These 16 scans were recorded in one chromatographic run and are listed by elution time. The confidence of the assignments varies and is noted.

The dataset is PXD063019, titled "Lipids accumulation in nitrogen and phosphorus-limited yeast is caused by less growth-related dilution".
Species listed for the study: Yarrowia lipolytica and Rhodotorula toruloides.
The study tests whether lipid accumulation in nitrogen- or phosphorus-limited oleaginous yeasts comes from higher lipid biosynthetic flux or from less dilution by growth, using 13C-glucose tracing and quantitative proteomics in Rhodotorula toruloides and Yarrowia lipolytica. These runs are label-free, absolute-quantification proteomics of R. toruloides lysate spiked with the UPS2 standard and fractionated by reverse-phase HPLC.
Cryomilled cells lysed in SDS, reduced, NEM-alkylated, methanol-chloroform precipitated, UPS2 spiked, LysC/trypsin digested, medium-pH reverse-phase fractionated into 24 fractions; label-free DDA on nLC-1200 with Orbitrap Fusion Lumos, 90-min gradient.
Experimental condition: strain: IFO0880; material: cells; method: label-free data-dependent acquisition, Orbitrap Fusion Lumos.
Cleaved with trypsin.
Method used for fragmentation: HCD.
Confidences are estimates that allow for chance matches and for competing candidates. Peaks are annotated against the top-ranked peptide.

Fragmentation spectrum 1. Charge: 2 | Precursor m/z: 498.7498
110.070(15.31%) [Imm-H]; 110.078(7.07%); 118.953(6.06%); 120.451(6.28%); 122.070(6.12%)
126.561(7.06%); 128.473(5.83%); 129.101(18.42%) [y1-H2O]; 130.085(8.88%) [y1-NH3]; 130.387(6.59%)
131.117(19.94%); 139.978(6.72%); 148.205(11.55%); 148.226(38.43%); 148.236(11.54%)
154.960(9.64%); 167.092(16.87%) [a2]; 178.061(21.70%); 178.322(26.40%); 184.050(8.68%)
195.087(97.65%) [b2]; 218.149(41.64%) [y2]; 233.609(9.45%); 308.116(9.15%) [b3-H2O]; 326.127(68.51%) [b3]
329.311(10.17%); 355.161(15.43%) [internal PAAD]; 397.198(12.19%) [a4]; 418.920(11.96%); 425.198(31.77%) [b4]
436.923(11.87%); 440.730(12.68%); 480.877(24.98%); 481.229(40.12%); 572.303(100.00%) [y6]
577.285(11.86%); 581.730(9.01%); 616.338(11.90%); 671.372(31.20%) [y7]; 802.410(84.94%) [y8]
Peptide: GHMVPAADAK
P(correct): 0.90
Molecular formula: C42H69N13O13S
Matched intensity: 61%
Order not fixed by the main ion series: G1-H2, P5-D8, A9-K10

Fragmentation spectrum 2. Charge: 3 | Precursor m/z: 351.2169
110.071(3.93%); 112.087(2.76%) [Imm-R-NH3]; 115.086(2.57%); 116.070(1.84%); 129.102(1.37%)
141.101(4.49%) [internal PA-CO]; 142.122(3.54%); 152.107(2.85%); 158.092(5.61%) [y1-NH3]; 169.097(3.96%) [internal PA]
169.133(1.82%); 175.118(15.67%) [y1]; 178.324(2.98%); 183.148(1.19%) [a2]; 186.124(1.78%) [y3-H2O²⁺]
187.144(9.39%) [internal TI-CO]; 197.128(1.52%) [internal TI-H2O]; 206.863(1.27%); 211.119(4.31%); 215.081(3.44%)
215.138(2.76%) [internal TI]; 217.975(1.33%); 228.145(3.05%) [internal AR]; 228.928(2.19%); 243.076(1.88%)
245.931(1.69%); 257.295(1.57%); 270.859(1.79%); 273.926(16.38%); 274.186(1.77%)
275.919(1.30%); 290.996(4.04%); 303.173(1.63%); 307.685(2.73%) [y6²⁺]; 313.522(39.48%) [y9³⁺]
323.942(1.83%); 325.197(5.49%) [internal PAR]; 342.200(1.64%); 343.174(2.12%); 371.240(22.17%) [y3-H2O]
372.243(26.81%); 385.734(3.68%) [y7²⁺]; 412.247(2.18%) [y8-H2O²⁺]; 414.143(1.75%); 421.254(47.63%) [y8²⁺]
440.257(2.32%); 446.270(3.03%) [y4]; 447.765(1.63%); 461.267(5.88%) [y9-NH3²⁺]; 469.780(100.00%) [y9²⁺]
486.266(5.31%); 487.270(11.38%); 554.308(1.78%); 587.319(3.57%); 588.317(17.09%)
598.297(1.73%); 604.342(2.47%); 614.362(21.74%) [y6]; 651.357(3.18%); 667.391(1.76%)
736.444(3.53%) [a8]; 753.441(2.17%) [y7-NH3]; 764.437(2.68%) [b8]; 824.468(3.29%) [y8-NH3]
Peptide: LPARPAGTIR
P(correct): 0.99
Molecular formula: C46H82N16O12
Matched intensity: 68%
Order not fixed by the main ion series: P5-A6, G7-T8

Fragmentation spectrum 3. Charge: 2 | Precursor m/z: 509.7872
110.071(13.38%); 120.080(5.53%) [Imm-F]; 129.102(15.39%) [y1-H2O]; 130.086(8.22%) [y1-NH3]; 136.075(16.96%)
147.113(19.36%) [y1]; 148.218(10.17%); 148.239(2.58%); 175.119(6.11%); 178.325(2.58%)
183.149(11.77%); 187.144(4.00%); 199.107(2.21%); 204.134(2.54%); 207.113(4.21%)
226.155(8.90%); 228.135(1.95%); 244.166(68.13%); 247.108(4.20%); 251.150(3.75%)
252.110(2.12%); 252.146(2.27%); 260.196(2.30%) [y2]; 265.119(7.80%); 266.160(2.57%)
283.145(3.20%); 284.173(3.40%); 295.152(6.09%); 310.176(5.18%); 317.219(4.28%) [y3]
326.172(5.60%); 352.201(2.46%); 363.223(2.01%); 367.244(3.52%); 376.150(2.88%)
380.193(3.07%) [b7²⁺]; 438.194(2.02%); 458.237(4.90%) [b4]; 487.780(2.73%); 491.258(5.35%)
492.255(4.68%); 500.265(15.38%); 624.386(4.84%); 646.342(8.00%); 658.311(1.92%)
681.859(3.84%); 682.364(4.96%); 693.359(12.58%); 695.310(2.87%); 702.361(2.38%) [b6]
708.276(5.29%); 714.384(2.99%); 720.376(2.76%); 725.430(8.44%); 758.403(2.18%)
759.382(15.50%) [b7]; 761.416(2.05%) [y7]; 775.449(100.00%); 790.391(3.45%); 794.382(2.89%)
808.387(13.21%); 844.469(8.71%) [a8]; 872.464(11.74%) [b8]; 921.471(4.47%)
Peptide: TRAEPFGIK
P(correct): 0.90
Molecular formula: C46H75N13O13
Matched intensity: 19%
Order not fixed by the main ion series: T1-R2, A3-E4, P5-F6

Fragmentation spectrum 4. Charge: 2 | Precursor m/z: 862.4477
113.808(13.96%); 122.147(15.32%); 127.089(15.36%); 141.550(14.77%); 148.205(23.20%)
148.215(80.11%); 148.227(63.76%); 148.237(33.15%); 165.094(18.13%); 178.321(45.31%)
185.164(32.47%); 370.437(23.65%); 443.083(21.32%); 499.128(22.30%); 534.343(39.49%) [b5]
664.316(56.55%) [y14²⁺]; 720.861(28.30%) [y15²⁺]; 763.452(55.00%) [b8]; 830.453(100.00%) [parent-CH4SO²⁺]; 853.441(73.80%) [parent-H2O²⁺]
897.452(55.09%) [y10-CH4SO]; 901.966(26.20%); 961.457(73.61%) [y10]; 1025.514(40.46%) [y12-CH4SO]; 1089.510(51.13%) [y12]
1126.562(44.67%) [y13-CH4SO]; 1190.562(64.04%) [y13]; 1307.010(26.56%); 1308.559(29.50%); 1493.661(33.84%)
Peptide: IGIIHTGAPAGGM(ox)NAATR
P(correct): 0.90
Molecular formula: C72H122N24O23S
Matched intensity: 56%
Order not fixed by the main ion series: I1-I3, G7-A8, P9-R18

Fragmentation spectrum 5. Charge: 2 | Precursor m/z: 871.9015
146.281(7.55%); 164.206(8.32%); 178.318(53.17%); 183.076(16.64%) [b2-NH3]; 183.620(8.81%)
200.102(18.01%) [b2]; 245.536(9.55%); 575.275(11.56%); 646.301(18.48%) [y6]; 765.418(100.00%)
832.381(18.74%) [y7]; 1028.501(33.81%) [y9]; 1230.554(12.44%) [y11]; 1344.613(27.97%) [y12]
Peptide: AQAQNDSPVWADSEPK
P(correct): 0.90
Molecular formula: C74H111N21O28
Matched intensity: 42%
Order not fixed by the main ion series: A1-Q2, A3-Q4, D6-S7, P8-V9, A11-K16

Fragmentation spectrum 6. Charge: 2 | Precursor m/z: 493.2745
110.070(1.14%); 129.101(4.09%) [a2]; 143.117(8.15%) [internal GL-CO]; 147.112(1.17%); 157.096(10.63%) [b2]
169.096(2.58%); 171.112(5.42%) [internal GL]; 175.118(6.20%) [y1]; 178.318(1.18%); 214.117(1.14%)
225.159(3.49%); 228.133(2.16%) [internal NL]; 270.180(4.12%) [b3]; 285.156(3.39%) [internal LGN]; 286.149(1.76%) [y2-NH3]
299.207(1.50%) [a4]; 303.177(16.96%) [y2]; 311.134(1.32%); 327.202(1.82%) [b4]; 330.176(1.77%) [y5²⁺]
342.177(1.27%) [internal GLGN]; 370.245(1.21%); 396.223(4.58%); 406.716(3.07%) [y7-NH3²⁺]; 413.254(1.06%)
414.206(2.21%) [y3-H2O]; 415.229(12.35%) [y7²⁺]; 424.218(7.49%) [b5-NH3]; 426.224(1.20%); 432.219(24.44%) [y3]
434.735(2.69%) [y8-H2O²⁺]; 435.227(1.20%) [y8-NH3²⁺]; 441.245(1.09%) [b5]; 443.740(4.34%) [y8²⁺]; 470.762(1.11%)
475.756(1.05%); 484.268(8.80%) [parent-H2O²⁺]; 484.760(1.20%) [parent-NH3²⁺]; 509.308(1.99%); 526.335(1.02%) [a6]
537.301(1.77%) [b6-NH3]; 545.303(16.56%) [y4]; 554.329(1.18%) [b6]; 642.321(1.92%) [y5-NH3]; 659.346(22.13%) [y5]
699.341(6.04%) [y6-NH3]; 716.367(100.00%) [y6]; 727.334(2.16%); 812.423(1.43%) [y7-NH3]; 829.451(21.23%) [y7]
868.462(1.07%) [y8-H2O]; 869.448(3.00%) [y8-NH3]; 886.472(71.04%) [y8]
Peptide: VGLGNLEQR
P(correct): 0.99
Molecular formula: C41H72N14O14
Matched intensity: 94%
Order not fixed by the main ion series: none

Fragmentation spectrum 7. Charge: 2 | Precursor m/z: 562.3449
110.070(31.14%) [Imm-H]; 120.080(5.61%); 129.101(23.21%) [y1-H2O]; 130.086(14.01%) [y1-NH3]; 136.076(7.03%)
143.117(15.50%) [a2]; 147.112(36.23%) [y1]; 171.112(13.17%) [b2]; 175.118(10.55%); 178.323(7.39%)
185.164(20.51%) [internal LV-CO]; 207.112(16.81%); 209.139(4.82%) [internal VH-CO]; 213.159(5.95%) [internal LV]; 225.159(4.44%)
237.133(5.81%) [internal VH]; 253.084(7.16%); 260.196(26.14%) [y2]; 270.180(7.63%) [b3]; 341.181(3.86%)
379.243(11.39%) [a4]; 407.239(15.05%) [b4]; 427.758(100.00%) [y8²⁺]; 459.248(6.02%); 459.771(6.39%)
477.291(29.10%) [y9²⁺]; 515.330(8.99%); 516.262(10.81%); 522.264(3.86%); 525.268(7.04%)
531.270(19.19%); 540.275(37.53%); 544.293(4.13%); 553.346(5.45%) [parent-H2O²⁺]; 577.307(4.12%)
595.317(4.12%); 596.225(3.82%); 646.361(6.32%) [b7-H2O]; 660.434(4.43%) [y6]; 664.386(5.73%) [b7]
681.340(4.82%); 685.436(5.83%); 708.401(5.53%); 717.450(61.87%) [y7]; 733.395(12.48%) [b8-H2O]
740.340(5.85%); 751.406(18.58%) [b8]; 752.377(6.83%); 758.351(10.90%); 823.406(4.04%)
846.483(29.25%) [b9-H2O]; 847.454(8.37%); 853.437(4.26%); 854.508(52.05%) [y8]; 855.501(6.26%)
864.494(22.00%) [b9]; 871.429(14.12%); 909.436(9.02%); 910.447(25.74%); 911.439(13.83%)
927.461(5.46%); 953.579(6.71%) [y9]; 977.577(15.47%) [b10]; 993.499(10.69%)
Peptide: GLVHGTVSIIK
P(correct): 0.99
Molecular formula: C51H90N14O14
Matched intensity: 65%
Order not fixed by the main ion series: G1-L2, T6-V7

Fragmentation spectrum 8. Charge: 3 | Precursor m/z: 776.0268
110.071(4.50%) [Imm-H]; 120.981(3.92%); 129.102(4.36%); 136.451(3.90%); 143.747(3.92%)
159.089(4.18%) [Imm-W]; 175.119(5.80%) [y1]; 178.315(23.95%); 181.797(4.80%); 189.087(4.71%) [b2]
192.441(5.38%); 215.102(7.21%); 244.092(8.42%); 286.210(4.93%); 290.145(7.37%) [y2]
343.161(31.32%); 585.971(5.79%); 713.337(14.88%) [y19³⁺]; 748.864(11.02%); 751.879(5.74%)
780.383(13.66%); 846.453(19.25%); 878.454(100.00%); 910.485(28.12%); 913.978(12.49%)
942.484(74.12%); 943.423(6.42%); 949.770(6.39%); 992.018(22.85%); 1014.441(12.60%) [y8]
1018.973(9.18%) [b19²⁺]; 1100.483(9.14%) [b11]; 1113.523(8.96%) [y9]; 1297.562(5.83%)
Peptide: TSTSSAEHADLIVANTHWDDR
P(correct): 0.90
Molecular formula: C97H148N30O37
Matched intensity: 16%
Order not fixed by the main ion series: T1-S2, T3-L11, A14-D19

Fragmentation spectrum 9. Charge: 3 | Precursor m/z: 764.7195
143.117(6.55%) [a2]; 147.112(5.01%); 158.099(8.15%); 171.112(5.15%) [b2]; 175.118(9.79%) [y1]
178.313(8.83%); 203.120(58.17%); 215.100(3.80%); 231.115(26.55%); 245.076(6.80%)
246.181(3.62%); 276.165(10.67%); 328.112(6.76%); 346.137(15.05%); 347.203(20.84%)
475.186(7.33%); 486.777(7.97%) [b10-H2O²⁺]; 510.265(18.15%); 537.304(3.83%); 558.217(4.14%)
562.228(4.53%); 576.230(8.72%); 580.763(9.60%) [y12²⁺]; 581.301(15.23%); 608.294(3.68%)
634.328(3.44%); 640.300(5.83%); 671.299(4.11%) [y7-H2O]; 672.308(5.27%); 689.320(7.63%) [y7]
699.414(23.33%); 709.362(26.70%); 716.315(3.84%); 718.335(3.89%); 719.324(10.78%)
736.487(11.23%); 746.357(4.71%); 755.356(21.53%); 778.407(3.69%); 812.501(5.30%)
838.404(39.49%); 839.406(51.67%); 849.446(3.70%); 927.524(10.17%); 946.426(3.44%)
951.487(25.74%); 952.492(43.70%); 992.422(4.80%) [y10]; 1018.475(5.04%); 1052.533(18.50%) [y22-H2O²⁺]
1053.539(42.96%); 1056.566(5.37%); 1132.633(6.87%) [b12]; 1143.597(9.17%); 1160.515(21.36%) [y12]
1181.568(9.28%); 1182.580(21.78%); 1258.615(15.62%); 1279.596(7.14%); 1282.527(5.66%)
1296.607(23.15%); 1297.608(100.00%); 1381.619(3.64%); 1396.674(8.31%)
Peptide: GLLPKPDPTAAAPASTDAAADGER
P(correct): 0.60
Likely also present: MVDETLEQAYATR/2 at m/z 763.86, with 231.115 b2, 276.165 y2, 347.203 y3, 475.186 b4, 510.265 y4, 576.230 b5, 581.301 y5, 709.362 y6, 838.404 y7, 951.487 y8, 1296.607 y11

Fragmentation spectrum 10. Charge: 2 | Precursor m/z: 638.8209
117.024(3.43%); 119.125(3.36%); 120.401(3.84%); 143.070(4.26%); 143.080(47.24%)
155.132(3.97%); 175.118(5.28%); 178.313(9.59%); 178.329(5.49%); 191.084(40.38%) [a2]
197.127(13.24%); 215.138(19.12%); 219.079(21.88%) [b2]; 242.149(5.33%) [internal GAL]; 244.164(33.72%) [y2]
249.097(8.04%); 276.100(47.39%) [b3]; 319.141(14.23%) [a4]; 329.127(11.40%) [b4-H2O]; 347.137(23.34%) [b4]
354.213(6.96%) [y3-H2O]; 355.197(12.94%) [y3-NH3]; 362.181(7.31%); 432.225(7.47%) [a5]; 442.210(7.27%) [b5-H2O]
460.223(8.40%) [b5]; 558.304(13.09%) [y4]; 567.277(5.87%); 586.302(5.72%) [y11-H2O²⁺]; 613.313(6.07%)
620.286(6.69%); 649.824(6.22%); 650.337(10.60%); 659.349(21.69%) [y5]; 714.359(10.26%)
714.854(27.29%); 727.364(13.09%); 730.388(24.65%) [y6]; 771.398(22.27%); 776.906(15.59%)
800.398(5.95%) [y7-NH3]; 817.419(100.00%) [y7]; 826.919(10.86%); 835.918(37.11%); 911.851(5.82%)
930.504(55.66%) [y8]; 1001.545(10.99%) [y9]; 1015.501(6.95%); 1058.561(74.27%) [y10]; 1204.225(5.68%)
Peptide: SMGALSATWQPK
P(correct): 0.99
Molecular formula: C56H89N15O17S
Matched intensity: 63%
Order not fixed by the main ion series: S1-M2, W9-Q10, P11-K12

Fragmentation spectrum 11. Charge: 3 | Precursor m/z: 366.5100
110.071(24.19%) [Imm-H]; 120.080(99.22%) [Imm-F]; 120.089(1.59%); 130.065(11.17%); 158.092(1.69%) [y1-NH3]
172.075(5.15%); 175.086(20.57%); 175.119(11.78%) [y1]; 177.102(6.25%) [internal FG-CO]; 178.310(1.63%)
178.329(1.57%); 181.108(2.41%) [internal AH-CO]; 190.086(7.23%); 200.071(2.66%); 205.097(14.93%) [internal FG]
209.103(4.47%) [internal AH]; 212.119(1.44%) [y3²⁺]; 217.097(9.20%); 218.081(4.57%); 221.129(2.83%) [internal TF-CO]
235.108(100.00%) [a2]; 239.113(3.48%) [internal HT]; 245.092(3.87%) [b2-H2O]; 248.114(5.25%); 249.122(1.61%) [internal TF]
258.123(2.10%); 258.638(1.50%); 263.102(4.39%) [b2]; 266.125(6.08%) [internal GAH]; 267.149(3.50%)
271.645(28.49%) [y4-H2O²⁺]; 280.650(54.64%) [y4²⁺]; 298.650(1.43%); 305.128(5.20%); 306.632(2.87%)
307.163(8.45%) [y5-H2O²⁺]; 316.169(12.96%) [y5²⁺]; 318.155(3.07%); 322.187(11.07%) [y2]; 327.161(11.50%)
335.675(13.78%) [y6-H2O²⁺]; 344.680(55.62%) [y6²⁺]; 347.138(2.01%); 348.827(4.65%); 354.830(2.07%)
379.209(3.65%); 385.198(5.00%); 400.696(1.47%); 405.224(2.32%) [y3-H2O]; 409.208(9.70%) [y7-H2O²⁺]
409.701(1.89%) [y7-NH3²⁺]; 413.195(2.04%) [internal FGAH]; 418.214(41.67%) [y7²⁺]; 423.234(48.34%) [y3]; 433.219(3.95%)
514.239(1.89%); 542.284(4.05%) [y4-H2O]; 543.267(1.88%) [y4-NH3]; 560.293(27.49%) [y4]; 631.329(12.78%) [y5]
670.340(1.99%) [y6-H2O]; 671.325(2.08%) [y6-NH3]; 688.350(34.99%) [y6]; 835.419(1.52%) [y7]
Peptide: DFFGAHTFR
P(correct): 0.99
Molecular formula: C52H68N14O13
Matched intensity: 84%
Order not fixed by the main ion series: D1-F2

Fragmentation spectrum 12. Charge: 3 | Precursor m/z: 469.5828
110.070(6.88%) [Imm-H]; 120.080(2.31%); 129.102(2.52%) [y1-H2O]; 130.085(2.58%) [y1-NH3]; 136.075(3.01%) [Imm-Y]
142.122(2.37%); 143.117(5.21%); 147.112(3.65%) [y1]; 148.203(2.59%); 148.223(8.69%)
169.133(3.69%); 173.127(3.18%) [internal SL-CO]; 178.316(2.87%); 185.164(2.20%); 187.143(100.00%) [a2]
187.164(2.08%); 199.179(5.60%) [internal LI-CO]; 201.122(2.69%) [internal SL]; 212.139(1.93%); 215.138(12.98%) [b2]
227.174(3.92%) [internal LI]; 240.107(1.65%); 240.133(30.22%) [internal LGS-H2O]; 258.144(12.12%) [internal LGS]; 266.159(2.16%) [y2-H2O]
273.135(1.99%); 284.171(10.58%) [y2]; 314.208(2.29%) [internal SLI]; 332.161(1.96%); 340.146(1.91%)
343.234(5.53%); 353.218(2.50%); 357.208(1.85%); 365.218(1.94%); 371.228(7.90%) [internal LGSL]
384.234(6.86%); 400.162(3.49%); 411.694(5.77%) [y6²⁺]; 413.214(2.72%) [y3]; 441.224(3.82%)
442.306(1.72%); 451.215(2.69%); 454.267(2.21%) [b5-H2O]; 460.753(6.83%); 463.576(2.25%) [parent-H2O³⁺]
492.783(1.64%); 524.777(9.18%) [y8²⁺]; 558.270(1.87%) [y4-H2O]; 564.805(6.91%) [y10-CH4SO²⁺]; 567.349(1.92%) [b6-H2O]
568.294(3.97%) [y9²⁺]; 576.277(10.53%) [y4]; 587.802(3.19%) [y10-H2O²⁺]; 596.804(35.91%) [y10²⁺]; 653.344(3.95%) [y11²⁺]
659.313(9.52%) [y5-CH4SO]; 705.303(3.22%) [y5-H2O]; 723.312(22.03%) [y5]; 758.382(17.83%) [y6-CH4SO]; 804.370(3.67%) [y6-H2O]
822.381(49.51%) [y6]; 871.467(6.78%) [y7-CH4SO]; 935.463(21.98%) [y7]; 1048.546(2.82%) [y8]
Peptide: TLGSLIVM(ox)YEHK
P(correct): 0.99
Molecular formula: C63H103N15O19S
Matched intensity: 85%
Order not fixed by the main ion series: none

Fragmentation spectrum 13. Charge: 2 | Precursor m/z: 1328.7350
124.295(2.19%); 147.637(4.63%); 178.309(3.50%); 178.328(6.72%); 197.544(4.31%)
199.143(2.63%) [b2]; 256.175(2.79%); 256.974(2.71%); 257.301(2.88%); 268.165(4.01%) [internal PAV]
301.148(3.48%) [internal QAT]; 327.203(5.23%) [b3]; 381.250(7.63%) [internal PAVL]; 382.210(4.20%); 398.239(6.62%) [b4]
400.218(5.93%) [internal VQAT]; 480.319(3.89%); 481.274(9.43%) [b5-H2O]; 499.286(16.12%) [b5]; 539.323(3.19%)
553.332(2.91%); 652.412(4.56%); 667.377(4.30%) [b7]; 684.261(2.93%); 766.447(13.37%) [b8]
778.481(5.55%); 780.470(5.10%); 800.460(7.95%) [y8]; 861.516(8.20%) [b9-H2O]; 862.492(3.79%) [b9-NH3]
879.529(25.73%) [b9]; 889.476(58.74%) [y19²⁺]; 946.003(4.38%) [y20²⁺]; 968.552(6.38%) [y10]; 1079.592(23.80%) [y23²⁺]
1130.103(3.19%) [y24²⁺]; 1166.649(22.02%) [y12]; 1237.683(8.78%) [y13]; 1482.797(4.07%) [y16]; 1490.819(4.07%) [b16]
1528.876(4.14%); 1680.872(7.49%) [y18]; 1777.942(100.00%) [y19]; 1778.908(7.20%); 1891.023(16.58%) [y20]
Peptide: VVQATPAVLPPTSSAAPTPAPAATTLAR
P(correct): 0.90
Molecular formula: C118H198N32O37
Matched intensity: 84%
Order not fixed by the main ion series: P6-A7, P11-T12, S13-A15, P17-T18, P19-A20, P21-R28

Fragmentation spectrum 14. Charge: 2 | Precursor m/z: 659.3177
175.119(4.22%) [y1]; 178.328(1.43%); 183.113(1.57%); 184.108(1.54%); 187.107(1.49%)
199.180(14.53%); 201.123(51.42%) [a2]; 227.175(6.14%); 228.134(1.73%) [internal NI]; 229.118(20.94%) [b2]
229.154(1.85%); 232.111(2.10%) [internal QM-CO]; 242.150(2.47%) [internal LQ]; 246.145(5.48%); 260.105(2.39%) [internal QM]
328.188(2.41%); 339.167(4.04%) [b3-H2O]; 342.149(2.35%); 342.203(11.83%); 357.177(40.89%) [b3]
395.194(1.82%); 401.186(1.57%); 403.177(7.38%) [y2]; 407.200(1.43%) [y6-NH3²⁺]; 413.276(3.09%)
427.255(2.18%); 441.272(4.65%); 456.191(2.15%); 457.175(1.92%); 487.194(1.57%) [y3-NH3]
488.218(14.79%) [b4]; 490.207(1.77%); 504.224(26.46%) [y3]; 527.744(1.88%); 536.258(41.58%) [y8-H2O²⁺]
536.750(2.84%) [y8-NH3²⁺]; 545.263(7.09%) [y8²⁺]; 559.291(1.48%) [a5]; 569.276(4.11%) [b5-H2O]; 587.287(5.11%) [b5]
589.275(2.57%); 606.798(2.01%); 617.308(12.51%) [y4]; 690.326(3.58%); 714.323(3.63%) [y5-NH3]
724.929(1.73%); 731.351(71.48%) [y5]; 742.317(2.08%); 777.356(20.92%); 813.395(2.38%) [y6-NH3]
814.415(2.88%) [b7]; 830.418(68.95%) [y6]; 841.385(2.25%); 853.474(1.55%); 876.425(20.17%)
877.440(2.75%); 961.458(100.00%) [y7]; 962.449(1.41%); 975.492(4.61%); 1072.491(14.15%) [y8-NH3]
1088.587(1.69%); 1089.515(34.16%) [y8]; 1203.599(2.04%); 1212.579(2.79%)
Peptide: DLQMVNITC(nem)R
P(correct): 0.99
Molecular formula: C54H92N16O18S2
Matched intensity: 79%
Order not fixed by the main ion series: D1-L2

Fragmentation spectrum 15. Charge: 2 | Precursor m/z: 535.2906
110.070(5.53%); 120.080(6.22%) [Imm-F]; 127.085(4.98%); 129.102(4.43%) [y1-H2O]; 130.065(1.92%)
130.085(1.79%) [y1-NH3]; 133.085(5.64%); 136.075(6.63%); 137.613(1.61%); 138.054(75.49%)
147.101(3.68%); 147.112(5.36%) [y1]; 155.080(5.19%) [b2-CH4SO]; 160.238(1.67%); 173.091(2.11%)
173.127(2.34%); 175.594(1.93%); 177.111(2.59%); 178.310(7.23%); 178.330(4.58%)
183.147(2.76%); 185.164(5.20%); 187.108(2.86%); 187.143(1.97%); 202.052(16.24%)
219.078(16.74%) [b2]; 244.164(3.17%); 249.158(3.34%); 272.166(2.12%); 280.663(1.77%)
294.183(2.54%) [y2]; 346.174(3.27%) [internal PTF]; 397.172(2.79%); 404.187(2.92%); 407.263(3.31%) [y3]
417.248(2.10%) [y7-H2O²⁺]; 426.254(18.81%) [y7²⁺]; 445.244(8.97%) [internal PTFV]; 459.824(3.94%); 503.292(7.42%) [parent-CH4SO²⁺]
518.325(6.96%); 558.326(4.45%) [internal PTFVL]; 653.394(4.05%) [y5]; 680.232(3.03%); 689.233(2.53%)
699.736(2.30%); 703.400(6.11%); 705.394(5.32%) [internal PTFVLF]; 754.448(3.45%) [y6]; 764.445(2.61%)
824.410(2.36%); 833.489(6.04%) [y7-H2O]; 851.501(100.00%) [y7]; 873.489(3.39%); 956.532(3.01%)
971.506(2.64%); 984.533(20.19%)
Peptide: AM(ox)PTFVLFK
P(correct): 0.80
Not ruled out: AM(ox)PTFVFIK (prob. 0.20)
More than one sequence is compatible with the scan.

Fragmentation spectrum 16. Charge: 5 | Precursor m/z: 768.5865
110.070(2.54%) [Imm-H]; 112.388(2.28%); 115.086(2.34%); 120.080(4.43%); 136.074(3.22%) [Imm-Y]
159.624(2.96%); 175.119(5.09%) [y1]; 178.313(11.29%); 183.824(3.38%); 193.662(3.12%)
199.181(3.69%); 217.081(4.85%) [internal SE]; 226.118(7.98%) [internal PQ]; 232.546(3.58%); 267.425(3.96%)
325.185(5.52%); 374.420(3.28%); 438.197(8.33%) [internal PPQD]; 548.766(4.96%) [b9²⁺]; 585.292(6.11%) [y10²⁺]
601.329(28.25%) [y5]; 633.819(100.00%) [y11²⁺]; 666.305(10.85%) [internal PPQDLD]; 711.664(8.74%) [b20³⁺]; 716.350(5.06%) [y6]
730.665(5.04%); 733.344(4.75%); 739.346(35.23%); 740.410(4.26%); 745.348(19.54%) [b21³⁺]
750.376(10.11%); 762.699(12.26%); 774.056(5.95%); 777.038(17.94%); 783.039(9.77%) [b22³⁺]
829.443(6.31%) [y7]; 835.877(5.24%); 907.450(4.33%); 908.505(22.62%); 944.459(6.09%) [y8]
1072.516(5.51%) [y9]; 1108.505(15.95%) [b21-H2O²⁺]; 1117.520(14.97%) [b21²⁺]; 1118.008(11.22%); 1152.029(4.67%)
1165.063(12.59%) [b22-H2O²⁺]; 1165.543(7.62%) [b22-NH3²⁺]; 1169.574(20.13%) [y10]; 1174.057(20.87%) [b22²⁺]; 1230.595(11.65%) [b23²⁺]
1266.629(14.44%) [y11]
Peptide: LVMHYVSEHVENAGVHSGDATLILPPQDLDPETVR
P(correct): 0.90
Molecular formula: C168H264N46O55S
Matched intensity: 65%
Order not fixed by the main ion series: L1-H9, V10-A20, P31-V34